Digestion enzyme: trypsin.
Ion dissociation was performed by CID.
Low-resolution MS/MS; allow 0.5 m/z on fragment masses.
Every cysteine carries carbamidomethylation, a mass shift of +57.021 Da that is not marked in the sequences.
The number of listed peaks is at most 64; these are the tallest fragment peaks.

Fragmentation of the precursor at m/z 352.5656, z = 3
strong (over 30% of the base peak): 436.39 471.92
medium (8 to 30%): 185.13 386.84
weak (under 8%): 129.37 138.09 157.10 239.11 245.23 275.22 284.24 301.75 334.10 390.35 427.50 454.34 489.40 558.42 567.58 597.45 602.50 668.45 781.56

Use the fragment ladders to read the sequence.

In neutral form, the 3+ precursor at m/z 352.5656 has a mass of 1054.675 Da.

y series, read from the C-terminus, beginning at water plus a proton (19.018):
y(n) 390.35: +371.33 = a stretch that the mass alone does not identify
y(n) 489.40: +99.05 = V
y(n) 602.50: +113.10 = L/I
Difference between MH+ and the last y ion: 453.18 = a stretch that the mass alone does not identify

b ladder as read from the N-terminus, with a proton (1.007) as the base:
b2 185.13: +184.12 = perhaps A + L/I, or P + S (order unknown)
b3 284.24: +99.11 = V
b5 454.34: +170.10 = perhaps A + V, or G + L/I (order unknown)
b6 567.58: +113.24 = L/I
b8 781.56: +213.98 = perhaps D + V, or L/I + T (order unknown)
Step from the last b ion to MH+ less water: 256.11 = maybe K/Q + K/Q

From b 781.56, y 390.35 and the neutral mass: 115.22 = D

Putting the steps together: <184.12>V<170.10>LVD<256.11>. This is not a full sequence. Any L could be I.

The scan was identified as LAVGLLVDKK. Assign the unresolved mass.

184.12: LA, 184.121 by calculation
170.10: GL, 170.106 by calculation
256.11: KK, 256.190 by calculation
Its calculated mass is 1054.675 Da, and the precursor gives 1054.675.

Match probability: 99%
Explained peaks:
436.39  y8²⁺
471.92  y9²⁺
185.13  b2
386.84  y7²⁺
157.10  a2
489.40  y4
454.34  b5
781.56  b8
390.35  y3
567.58  b6
284.24  b3
602.50  y5